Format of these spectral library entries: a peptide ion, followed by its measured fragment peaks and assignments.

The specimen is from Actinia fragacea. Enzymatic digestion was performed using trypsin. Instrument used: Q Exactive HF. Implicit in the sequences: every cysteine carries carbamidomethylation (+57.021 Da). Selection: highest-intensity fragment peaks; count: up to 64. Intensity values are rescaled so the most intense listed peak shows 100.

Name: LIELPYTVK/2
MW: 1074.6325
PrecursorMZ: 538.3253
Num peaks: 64
102.055 17 Imm-E
104.053 9
120.081 89
129.102 37 y1-H2O
130.065 8
130.086 17 y1-NH3
136.075 33 Imm-Y
147.112 33 y1
155.081 10
159.076 8
159.091 25
169.060 12
170.060 10
173.128 14
175.118 20
183.112 8
185.164 8
187.071 26
197.128 9
199.180 100 a2
201.123 22
215.138 20
217.133 8
225.098 7
227.175 29 b2
229.118 9
233.164 8
235.107 18
240.133 22
243.133 12
244.165 14
254.149 9
255.148 11
260.196 19
261.159 10
263.102 9
272.175 14
283.143 7
299.061 8
344.160 11 internal PYT-H2O
347.228 8 y3
356.217 11 b3
361.243 19
362.170 14 internal PYT
369.175 11
443.228 9
450.244 8
452.211 7
474.327 21
550.281 11
587.302 7
587.411 24
607.342 50 y5
640.336 11
688.458 29
720.426 14 y6
757.403 11
775.415 13
789.505 25
812.373 13
831.458 14 y7-H2O
849.469 48 y7
872.432 9
927.401 10
Confidence: 0.99

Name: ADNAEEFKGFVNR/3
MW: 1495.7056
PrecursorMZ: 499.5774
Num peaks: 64
101.071 9
102.055 8 Imm-E
104.053 8
110.071 12
112.087 5 Imm-R-NH3
115.087 8
120.081 42 Imm-F
127.086 5
129.102 56
130.086 9
133.043 8
136.075 36
141.066 30
147.113 20
158.092 12 y1-NH3
159.076 19 a2
159.113 7
171.076 6
173.128 10
175.119 28 y1
185.091 6
186.087 11
187.071 19 b2
187.107 11
189.087 14
200.139 11
201.086 6
203.121 10
213.086 5
215.138 6
217.081 11
230.076 8
240.134 6
243.134 6
246.127 10
276.170 5
289.161 5 y2
301.114 10 b3
315.129 6 internal NAE
385.255 27
388.229 11 y3
451.252 100
460.257 9
475.727 5
483.254 6
489.758 8 y8-H2O²⁺
535.299 6 y4
554.281 7 y9-H2O²⁺
563.787 7
592.318 54 y5
598.803 10 y10²⁺
625.302 6
628.333 7
655.826 18 y11²⁺
704.828 6 y12-NH3²⁺
713.338 11 y12²⁺
717.392 6
720.414 22 y6
724.365 5
772.422 8
781.393 7
867.483 18 y7
996.523 12 y8
1125.565 6 y9
Confidence: 0.99